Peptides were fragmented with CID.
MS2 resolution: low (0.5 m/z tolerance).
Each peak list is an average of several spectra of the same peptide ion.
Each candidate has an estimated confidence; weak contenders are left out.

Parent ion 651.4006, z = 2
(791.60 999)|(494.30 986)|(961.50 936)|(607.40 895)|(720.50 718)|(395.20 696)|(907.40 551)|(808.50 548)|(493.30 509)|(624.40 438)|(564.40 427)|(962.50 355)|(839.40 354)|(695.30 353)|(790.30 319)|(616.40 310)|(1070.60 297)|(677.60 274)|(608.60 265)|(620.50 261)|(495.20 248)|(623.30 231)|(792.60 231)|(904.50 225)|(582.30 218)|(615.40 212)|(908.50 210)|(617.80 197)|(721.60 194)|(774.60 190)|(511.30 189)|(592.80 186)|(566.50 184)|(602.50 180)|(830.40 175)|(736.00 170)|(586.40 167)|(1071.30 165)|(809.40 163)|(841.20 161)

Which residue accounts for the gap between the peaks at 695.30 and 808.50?
The gap is 113.20, which matches leucine or isoleucine (L/I), residue mass 113.08.

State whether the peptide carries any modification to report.
No modifications to list.

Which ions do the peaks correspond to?
| m/z | ion |
|---|---|
| 395.20 | y(3) +YGR |
| 494.30 | y(4) +V |
| 607.40 | y(5) +I |
| 720.50 | y(6) +L |
| 791.60 | y(7) +A |
| 904.50 | y(8) +I |
| 961.50 | y(9) +G |
| 566.50 | y(11)^2 +GI |
| 511.30 | b(6) |
| 582.30 | b(7) +A |
| 695.30 | b(8) +L |
| 808.50 | b(9) +I |
| 907.40 | b(10) +V |
| 1070.60 | b(11) +Y |
| 493.30 | b(6)-18 |
| 495.20 | y(4) 13C |
| 608.60 | y(5) 13C |
| 721.60 | y(6) 13C |
| 792.60 | y(7) 13C |
| 809.40 | b(9) 13C |
| 908.50 | b(10) 13C |
| 962.50 | y(9) 13C |

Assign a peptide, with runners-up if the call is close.
1) GLGIGIALIVYGR (confidence 99%)

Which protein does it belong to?
26S proteasome regulatory subunit rpn2 (rpn2, O74762), residues 530 to 542.